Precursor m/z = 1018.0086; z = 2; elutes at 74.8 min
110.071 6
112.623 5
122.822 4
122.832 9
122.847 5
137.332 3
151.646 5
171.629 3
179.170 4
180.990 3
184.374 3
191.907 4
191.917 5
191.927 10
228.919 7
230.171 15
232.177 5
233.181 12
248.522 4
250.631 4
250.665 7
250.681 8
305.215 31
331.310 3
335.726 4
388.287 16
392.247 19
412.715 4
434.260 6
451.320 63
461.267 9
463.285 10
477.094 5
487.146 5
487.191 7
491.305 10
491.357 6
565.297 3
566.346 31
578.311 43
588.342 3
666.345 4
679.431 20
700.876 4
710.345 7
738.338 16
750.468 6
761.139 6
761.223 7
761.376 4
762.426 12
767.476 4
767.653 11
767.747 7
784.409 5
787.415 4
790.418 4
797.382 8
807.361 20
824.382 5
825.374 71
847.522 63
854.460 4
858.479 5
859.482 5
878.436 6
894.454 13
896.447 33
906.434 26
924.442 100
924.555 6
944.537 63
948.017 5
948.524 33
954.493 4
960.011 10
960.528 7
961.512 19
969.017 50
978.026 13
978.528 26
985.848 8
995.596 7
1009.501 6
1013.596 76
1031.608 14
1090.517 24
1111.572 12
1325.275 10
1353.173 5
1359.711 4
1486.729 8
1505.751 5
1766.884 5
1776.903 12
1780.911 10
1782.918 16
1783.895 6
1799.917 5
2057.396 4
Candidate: [+304.2071]-SADC[+57.0215]SVPS[+79.9663]PALDK[+304.2071] [99%]
Chemical formula: C71[13C]14H142N17[15N]4O31PS
Calculated monoisotopic mass: 2033.9990 Da
Explained intensity: 55%
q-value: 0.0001
From protein: Protein CBFA2T2 (Cbfa2t2, O70374)
Organism: Mus musculus
Measured neutral mass: 2034.003 Da
Order taken from the database: P7-S8
Peak identities: 305.22 (cleaved tag) | 392.25 (b1) | 451.32 (y1) | 463.29 (b2) | 566.35 (y2) | 578.31 (b3) | 679.43 (y3) | 710.35 (a4) | 738.34 (b4) | 750.47 (y4) | 797.38 (a5) | 807.36 (b5-H2O) | 825.37 (b5) | 847.52 (y5) | 896.45 (a6) | 906.43 (b6-H2O) | 924.44 (b6) | 969.02 (precursor-H3PO4²⁺) | 1009.50 (precursor-NH3²⁺) | 1013.60 (y7-H3PO4) | 1090.52 (b8-H3PO4) | 1111.57 (y7) | 1486.73 (b12-H3PO4)

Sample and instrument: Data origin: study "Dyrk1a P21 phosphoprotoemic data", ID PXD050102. Source species: Mus musculus. Sample details: material: whole brain; time: postnatal day 21; extract: phosphopeptide immunoaffinity enrichment. The peptides come from proteins digested with trypsin. Instrument = Orbitrap Fusion; fragmentation = HCD.